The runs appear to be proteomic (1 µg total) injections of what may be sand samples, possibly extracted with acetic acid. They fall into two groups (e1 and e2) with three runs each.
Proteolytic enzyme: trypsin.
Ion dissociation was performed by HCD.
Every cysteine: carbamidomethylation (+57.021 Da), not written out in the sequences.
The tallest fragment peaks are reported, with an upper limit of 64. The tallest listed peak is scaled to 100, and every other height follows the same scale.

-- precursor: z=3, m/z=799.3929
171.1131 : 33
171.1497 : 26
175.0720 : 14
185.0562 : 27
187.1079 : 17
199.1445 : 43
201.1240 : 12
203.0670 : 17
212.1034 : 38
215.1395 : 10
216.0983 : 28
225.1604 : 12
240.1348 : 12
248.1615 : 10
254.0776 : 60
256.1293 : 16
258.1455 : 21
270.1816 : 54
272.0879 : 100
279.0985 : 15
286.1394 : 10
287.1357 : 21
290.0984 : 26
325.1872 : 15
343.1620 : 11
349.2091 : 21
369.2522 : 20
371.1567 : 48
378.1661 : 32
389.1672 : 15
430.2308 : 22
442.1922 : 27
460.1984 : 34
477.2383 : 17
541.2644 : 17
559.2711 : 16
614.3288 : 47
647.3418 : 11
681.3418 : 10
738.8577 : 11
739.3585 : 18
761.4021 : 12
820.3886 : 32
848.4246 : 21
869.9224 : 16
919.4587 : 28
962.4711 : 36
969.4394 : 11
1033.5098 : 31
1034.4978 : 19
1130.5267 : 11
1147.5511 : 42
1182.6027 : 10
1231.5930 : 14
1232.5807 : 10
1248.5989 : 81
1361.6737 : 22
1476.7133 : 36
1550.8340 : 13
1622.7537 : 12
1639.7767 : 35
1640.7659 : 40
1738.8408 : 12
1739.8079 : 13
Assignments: 248.1615 = y2 | 349.2091 = y3 | 614.3288 = y5 | 761.4021 = y6 | 848.4246 = y7 | 962.4711 = y8 | 1033.5098 = y9 | 1147.5511 = y10 | 1248.5989 = y11 | 1361.6737 = y12 | 681.3418 = y12^2+ | 1476.7133 = y13 | 738.8577 = y13^2+ | 1639.7767 = y14 | 820.3886 = y14^2+ | 1738.8408 = y15 | 869.9224 = y15^2+ | 919.4587 = y16^2+ | 203.0670 = b2 | 290.0984 = b3 | 389.1672 = b4 | 460.1984 = b5 | 559.2711 = b6 | 1130.5267 = y10-NH3 | 1622.7537 = y14-NH3 | 185.0562 = b2-H2O | 272.0879 = b3-H2O | 371.1567 = b4-H2O | 442.1922 = b5-H2O | 541.2644 = b6-H2O | 175.0720 = a2 | 171.1131 = internal VA | 171.1497 = internal VV-CO | 187.1079 = internal SV | 199.1445 = internal VV | 215.1395 = internal IT | 216.0983 = internal TN | 240.1348 = internal SVA-H2O | 258.1455 = internal SVA | 270.1816 = internal VAV | 279.0985 = internal YD | 287.1357 = internal TNA | 369.2522 = internal VAVV | 378.1661 = internal VYD | 477.2383 = internal VVYD | 739.3585 = y13^2+ isotope
First choice: DSSVAVVVYDITNANSFHQTTK
Estimated confidence: highly likely
Mass error: -3.6 ppm | Explained intensity: 78% | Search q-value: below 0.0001 | Observed mass: 2395.157 Da | Residues whose order the peaks leave open: D1-S2, H18-Q19, T21-K22